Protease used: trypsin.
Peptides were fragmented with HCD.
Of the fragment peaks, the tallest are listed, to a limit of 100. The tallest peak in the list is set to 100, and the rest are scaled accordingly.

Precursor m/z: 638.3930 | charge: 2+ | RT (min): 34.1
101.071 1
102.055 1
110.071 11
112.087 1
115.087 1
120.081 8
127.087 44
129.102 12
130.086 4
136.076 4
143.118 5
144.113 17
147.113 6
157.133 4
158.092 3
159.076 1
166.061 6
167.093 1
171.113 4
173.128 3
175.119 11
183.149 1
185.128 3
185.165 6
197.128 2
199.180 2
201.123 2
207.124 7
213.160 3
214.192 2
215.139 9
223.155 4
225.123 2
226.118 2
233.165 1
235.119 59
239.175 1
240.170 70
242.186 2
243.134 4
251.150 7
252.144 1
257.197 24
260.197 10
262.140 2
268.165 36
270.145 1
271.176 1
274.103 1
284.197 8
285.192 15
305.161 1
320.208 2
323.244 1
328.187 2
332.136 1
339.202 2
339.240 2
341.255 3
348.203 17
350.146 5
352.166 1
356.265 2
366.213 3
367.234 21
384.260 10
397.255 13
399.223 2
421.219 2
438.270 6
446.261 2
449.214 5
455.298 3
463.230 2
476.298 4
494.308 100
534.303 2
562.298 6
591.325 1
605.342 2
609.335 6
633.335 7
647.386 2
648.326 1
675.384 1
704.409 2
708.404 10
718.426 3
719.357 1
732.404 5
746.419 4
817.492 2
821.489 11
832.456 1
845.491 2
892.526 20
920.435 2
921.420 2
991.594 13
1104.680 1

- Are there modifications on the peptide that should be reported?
  Yes. Modification(s): carbamylation on the N-terminus.

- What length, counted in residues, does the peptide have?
  11 residues in total.

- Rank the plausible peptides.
  [+43.0058]-KLVAIVDPHIK
ID confidence: 90%
Alternative assignments: K[+43.0058]LVAIVDPHIK (5%)
The fragments leave the site open.

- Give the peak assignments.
  147.113 -> y1, 260.197 -> y2, 397.255 -> y3, 494.308 -> y4, 609.335 -> y5, 708.404 -> y6, 821.489 -> y7, 892.526 -> y8, 991.594 -> y9, 1104.680 -> y10, 285.192 -> b2, 384.260 -> b3, 455.298 -> b4, 129.102 -> y1-H2O, 130.086 -> y1-NH3, 242.186 -> y2-H2O, 476.298 -> y4-H2O, 591.325 -> y5-H2O, 268.165 -> b2-NH3, 367.234 -> b3-NH3, 438.270 -> b4-NH3, 144.113 -> a1, 257.197 -> a2, 356.265 -> a3, 143.118 -> VA-CO internal, 157.133 -> AI-CO internal, 171.113 -> VA internal, 185.128 -> AI internal, 185.165 -> LV-CO internal, 207.124 -> PH-CO internal, 213.160 -> LV internal, 223.155 -> HI-CO internal, 235.119 -> PH internal, 251.150 -> HI internal, 284.197 -> LVA internal, 328.187 -> IVD internal, 348.203 -> PHI internal, 350.146 -> DPH internal, 399.223 -> AIVD internal, 449.214 -> VDPH internal, 463.230 -> DPHI internal, 110.071 -> imm. H

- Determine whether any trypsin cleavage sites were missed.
  Missed cleavages: 1; C-terminal to K1.

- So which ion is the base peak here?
  The peak at m/z 494.308 is assigned to y4, which represents the last 4 residues (PHIK), charge 1+.

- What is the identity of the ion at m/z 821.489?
  The identity of the m/z 821.489 peak is y7: the last 7 residues (IVDPHIK), charge 1+.

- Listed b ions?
  b2, b3 and b4.